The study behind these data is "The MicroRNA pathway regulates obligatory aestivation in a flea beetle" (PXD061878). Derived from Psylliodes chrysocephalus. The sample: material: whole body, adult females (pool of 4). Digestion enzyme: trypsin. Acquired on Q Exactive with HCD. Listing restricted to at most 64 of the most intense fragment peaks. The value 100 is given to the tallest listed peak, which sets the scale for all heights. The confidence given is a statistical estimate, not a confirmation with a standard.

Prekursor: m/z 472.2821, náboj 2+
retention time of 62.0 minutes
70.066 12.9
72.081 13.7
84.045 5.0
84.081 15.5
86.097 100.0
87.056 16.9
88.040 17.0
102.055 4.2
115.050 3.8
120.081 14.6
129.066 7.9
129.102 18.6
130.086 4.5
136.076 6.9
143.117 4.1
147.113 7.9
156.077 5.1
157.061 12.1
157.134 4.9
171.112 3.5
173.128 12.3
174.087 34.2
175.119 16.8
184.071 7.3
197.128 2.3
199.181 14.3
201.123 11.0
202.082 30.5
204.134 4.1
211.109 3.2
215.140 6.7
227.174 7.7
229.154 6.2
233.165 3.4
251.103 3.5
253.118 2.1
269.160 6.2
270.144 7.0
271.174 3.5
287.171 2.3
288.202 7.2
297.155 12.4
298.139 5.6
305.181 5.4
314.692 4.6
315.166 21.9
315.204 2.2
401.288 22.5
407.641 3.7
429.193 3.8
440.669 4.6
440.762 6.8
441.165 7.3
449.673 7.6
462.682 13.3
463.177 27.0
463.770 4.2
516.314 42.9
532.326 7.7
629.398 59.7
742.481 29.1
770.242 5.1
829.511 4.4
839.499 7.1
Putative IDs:
1) NSLLDILR, probability 99%
PTMs: none
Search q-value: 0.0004
Protein: C-type lectin domain-containing protein (PSYICH_LOCUS13386, A0A9P0GJR0)
Taxon: Psylliodes chrysocephalus
Observed mass: 942.550 Da
Order not shown by the fragments: none
Peak labels: 175.119 [y1], 288.202 [y2], 401.288 [y3], 516.314 [y4], 629.398 [y5], 315.204 [y5++], 742.481 [y6], 829.511 [y7], 202.082 [b2], 315.166 [b3], 271.174 [y2-NH3], 184.071 [b2-H2O], 297.155 [b3-H2O], 298.139 [b3-NH3], 87.056 [a1], 174.087 [a2], 287.171 [a3], 463.770 [p-NH3++], 173.128 [int. SL-CO], 199.181 [int. LL-CO], 201.123 [int. SL], 227.174 [int. LL], 86.097 [imm L/I], 88.040 [imm D]